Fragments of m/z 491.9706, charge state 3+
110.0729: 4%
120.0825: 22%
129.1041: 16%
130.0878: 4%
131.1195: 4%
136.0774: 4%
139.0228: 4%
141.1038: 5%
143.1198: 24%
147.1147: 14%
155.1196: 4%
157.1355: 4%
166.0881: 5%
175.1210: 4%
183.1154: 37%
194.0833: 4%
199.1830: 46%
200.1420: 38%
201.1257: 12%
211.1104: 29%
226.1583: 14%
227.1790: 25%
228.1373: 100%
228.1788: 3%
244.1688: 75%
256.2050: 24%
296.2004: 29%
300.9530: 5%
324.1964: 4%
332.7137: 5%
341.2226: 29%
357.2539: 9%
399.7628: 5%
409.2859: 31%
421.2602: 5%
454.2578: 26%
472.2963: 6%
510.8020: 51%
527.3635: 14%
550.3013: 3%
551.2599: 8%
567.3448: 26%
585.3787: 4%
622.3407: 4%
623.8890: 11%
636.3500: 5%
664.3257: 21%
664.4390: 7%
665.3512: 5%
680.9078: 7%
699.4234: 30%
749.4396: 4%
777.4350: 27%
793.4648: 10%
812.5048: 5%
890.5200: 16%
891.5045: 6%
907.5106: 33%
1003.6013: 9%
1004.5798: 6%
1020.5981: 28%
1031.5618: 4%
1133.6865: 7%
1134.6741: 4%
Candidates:
1) LNLIINEHGLLPK, almost certain
Elemental formula: C68H116N18O18 | Bonds covered: 11 of 12 | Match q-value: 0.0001 | Neutral mass: 1472.890 Da | Order taken from the database: G9-L10
Peak labels: imm H = 110.07; y1-H2O = 129.10; y1-NH3 = 130.09; y1 = 147.11; int LI-CO = 199.18; a2 = 200.14; b2-NH3 = 211.11; y2-H2O = 226.16; int LI = 227.18; b2 = 228.14; y2 = 244.17; b3-NH3 = 324.20; y6++ = 332.71; b3 = 341.22; y3 = 357.25; int HGLL = 421.26; y8++ = 454.26; y9++ = 510.80; y5 = 527.36; y10++ = 567.34; y11++ = 623.89; y12++ = 680.91; y7 = 793.46; y8 = 907.51; y9 = 1020.60; y10 = 1133.69

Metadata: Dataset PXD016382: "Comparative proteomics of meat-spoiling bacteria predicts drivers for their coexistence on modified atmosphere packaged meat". Conditions of this sample: material: bacterial cells; medium: meat simulation medium; time: exponential growth phase. Proteolysis: trypsin. Peptides were fragmented with HCD and the spectra were recorded on Q Exactive HF-X.